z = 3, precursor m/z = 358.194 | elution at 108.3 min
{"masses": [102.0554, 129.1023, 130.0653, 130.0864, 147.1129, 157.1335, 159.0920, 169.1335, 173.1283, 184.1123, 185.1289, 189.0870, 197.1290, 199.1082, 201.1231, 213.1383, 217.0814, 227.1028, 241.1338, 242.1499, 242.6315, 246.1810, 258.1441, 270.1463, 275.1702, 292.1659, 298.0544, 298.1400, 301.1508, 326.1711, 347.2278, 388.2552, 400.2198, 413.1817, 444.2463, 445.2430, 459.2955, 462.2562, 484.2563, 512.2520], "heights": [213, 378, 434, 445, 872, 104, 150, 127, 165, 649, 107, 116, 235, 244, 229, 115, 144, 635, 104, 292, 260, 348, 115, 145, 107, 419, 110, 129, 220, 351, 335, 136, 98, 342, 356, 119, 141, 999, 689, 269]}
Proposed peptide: VPEWVDTVK (prob. 99%)
Chemical formula: C50H77N11O15
Share of listed intensity explained: 53%
Bonds covered: 7 of 8
Protein: Small ribosomal subunit protein eS19 (RPS19, P39019)
Organism: Homo sapiens
Explained peaks:
102.0554 immonium E
129.1023 y1-H2O
130.0864 y1-NH3
147.1129 y1
159.0920 immonium W
169.1335 a2
197.1290 b2
246.1810 y2
326.1711 b3
347.2278 y3
413.1817 int PEW
444.2463 y4-H2O
462.2562 y4
484.2563 a4
512.2520 b4

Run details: Origin (species): Homo sapiens. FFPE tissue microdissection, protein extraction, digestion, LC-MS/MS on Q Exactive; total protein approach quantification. Sample details: material: colorectal tissue, microdissected cells (FFPE); clinical group: cancer. Digestion enzyme: trypsin. Fragmentation was done with HCD.